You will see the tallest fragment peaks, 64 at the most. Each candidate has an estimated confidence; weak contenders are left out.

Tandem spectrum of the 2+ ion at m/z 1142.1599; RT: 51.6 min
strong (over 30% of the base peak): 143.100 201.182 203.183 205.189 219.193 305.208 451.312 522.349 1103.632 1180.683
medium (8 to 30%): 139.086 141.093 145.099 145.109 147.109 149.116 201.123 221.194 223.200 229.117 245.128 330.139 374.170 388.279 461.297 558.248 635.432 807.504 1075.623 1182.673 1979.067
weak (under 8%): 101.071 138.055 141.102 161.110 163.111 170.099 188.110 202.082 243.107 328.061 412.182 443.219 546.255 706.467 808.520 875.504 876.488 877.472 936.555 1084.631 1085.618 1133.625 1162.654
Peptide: DLSNQLK[iTRAQ8plex]PFETALAK[iTRAQ8plex]
Certainty: 0.99
Modifications: an iTRAQ 8-plex tag on K7 and an iTRAQ 8-plex tag on K15
Molecular formula: C89[13C]14H171N25[15N]2O30
Calculated mass: 2282.3096 Da
Cleavages seen: 10 of 14
From protein: Glutathione S-transferase (gstP, G8XRJ7)
Position in protein: 75-89
Precursor neutral mass: 2282.305 Da
Order taken from the database: S3-Q5, L6-K7, P8-F9
Ion assignments: 451.312 = y1 +K[iTRAQ8plex] | 522.349 = y2 +A | 635.432 = y3 +L | 706.467 = y4 +A | 807.504 = y5 +T | 936.555 = y6 +E | 1180.683 = y8 +PF | 1084.631 = y14 2+ | 229.117 = b2 +DL | 558.248 = b5 +SNQ | 1103.632 = b7 +LK[iTRAQ8plex] | 1162.654 = y8-H2O | 1075.623 = y14-H2O 2+ | 412.182 = b4-H2O | 1085.618 = b7-H2O | 1182.673 = b8-H2O | 201.123 = a2 | 1133.625 = precursor-NH3 2+ | 202.082 = SN internal | 243.107 = NQ internal | 330.139 = SNQ internal | 443.219 = LSNQ internal | 101.071 = immonium Q | 305.208 = cleaved tag

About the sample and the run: Sample species: Ctenopharyngodon idella. Protease for the digest: trypsin. Instrument of acquisition: Q Exactive.